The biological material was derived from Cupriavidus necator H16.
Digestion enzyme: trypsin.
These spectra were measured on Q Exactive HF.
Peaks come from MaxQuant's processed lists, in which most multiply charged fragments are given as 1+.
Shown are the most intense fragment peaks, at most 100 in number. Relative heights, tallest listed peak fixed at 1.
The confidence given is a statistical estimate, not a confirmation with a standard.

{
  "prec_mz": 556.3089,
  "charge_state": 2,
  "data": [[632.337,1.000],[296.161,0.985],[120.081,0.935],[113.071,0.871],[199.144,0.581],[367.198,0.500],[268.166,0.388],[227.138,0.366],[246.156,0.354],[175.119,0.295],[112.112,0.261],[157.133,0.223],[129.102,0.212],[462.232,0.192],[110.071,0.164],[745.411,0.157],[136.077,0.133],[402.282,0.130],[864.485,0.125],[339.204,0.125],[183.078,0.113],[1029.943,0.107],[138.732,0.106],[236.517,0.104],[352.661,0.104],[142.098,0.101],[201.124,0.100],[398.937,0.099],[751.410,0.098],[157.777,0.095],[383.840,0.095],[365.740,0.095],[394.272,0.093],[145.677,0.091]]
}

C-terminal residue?
R = arginine.

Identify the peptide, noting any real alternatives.
(-17.03)-QAIAIGLSEAR - very high

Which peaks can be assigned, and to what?
y1 = 175.119; y2 = 246.156; y4 = 462.232; y6 = 632.337; b2 = 183.078; b3 = 296.161; b4 = 367.198; a3 = 268.166; a4 = 339.204; int(LS) = 201.124

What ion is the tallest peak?
Identity of m/z 632.337: y6 - the last 6 residues (GLSEAR), charge 1+.

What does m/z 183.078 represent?
The ion at m/z 183.078 is b2, corresponding to the first 2 residues (QA), charge 1+.

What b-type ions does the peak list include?
b2, b3 and b4.